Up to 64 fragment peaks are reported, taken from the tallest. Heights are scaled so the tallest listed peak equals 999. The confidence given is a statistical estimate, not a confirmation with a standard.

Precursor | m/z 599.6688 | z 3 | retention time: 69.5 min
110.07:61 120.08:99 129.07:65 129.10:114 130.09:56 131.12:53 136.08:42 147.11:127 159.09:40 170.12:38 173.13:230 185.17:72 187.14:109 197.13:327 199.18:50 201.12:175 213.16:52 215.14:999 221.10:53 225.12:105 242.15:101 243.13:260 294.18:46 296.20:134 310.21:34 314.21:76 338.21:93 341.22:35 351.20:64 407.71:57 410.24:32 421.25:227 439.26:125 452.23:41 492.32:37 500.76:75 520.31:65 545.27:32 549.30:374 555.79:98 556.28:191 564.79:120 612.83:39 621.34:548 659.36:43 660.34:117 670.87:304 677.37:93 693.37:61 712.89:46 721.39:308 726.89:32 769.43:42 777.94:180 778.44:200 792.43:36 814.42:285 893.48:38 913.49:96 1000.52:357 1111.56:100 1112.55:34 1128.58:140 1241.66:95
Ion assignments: 110.07 immonium H; 120.08 immonium F; 129.10 y1-H2O; 130.09 y1-NH3; 147.11 y1; 173.13 int TV-CO; 185.17 int VL-CO; 201.12 int TV; 213.16 int VL; 215.14 a2; 225.12 b2-H2O; 242.15 int LQ; 243.13 b2; 294.18 y2; 296.20 int LTV-H2O; 314.21 int LTV; 338.21 b3-H2O; 341.22 int VLQ; 351.20 y3; 407.71 y7^2; 439.26 b4-H2O; 452.23 int QSVH; 500.76 y9^2; 549.30 y5; 555.79 y10-H2O^2; 556.28 y10-NH3^2; 564.79 y10^2; 621.34 y11^2; 659.36 y6-H2O; 660.34 y6-NH3; 670.87 y12^2; 677.37 y6; 712.89 y13-NH3^2; 721.39 y13^2; 777.94 y14^2; 778.44 y14^2 iso1; 814.42 y7; 913.49 y8; 1000.52 y9; 1111.56 y10-NH3; 1128.58 y10; 1241.66 y11
Best hit: EILTVLQSVHQPTGFK (prob. 99%)
Modified residues: none
Matched intensity: 82%
Bond coverage: 13 of 15
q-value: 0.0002
Stretches of unproven order: E1-I2, P12-T13

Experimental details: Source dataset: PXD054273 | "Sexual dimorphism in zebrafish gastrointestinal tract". The sample is from Danio rerio. The sample: material: gastrointestinal tract. Peptides were generated by digestion with trypsin. These are HCD spectra acquired on Q Exactive HF.